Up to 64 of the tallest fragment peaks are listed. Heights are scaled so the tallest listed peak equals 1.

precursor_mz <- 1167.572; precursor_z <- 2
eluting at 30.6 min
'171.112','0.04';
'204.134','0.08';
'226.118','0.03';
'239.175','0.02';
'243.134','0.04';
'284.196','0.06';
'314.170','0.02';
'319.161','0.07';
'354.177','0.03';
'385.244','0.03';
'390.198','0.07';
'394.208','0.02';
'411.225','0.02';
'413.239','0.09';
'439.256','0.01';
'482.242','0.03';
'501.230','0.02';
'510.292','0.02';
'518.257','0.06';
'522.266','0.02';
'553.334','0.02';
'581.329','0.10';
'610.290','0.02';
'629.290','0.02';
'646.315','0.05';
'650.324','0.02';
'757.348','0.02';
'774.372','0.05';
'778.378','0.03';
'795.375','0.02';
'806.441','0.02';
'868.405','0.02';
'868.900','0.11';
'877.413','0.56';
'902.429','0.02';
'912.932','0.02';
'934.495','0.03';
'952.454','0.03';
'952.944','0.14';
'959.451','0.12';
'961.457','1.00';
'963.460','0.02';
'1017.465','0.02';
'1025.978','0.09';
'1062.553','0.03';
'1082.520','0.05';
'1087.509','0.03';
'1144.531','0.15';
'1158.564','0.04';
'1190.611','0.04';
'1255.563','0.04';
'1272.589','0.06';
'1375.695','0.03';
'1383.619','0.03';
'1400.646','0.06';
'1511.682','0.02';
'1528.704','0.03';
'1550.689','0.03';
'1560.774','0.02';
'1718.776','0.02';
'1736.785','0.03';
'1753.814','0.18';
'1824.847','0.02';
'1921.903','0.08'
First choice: VALEPAPQQQQGQGQQQQADGK (99%)
PTMs: none | Theoretical neutral mass: 2333.1360 Da | Share of listed intensity explained: 96% | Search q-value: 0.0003 | Measured neutral mass: 2333.129 Da | Order not shown by the fragments: V1-A2, P7-Q8, G21-K22
Peak labels:
'171.112','0.04' (b2);
'204.134','0.08' (y2);
'226.118','0.03' (int(PQ));
'239.175','0.02' (?);
'243.134','0.04' (int(LE));
'284.196','0.06' (b3);
'314.170','0.02' (int(ALE));
'319.161','0.07' (y3);
'354.177','0.03' (int(PQQ));
'385.244','0.03' (a4);
'390.198','0.07' (y4);
'394.208','0.02' (int(PAPQ));
'411.225','0.02' (int(ALEP));
'413.239','0.09' (b4);
'439.256','0.01' (?);
'482.242','0.03' (?);
'501.230','0.02' (y5-NH3);
'510.292','0.02' (b5);
'518.257','0.06' (y5);
'522.266','0.02' (int(PAPQQ));
'553.334','0.02' (a6);
'581.329','0.10' (b6);
'610.290','0.02' (int(PQQQQ));
'629.290','0.02' (y6-NH3);
'646.315','0.05' (y6);
'650.324','0.02' (int(PAPQQQ));
'757.348','0.02' (y7-NH3);
'774.372','0.05' (y7);
'778.378','0.03' (?);
'795.375','0.02' (?);
'806.441','0.02' (b8);
'868.405','0.02' (y16-H2O++);
'868.900','0.11' (y16-NH3++);
'877.413','0.56' (y16++);
'902.429','0.02' (y8);
'912.932','0.02' (y17++);
'934.495','0.03' (b9);
'952.454','0.03' (y18-H2O++);
'952.944','0.14' (y18-NH3++);
'959.451','0.12' (y9);
'961.457','1.00' (y18++);
'963.460','0.02' (?);
'1017.465','0.02' (y19-NH3++);
'1025.978','0.09' (y19++);
'1062.553','0.03' (b10);
'1082.520','0.05' (y20++);
'1087.509','0.03' (y10);
'1144.531','0.15' (y11);
'1158.564','0.04' (precursor-H2O++);
'1190.611','0.04' (b11);
'1255.563','0.04' (y12-NH3);
'1272.589','0.06' (y12);
'1375.695','0.03' (b13);
'1383.619','0.03' (y13-NH3);
'1400.646','0.06' (y13);
'1511.682','0.02' (y14-NH3);
'1528.704','0.03' (y14);
'1550.689','0.03' (?);
'1560.774','0.02' (b15);
'1718.776','0.02' (?);
'1736.785','0.03' (y16-NH3);
'1753.814','0.18' (y16);
'1824.847','0.02' (y17);
'1921.903','0.08' (y18)

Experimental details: Organisms in this study: Yarrowia lipolytica and Rhodotorula toruloides. Sample conditions: strain: IFO0880; material: cells; method: label-free data-dependent acquisition, Orbitrap Fusion Lumos. The protein sample was treated with trypsin for digestion. Fragmentation type: HCD.